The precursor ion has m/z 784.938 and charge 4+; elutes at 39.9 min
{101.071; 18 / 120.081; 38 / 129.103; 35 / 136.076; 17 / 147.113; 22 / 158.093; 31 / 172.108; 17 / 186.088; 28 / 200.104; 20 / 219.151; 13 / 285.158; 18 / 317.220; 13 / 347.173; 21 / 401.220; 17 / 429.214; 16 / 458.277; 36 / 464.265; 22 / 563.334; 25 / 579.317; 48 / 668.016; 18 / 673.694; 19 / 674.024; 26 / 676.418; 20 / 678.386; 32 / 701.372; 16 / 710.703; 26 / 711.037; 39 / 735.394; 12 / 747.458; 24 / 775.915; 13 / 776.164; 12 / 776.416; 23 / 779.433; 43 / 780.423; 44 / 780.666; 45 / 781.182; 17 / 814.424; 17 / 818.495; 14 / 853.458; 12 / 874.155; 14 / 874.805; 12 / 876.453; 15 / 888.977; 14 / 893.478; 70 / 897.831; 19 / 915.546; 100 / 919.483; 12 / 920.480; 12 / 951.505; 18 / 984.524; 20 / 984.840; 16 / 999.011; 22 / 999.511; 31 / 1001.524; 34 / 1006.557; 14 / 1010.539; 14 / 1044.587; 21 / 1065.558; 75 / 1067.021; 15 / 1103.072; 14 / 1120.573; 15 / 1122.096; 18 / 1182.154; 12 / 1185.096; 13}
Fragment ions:
101.071 → a1
120.081 → F immonium
158.093 → y1-NH3
172.108 → a2
200.104 → b2
347.173 → b3
429.214 → b4-NH3
458.277 → y9++
464.265 → y4
563.334 → y5
676.418 → y6
747.458 → y7
818.495 → y8
874.155 → y26+++
897.831 → y27+++
915.546 → y9
1044.587 → y10
1103.072 → b22-NH3++
1182.154 → y23++
Candidate: QAFVAGSIGPTGHFVKPLGEVEPAALVAAFR
Assignment confidence: high
Alternatives: n/a
PTMs: none
Elemental formula: C146H226N38O39
Calculated mass: 3135.6869 Da
Explained intensity: 31%
Bonds covered: 12 of 30
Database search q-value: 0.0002
Source protein: Methionine synthase (DVU_1585, Q72BP9)
Protein positions: 100-130
Precursor neutral mass: 3135.723 Da

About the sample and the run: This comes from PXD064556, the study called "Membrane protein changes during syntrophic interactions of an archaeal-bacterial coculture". Species listed for the study: Nitratidesulfovibrio vulgaris str. Hildenborough and Methanococcus maripaludis S2. Proteins were proteolysed with trypsin. Recorded with HCD fragmentation (instrument: Orbitrap Exploris 480).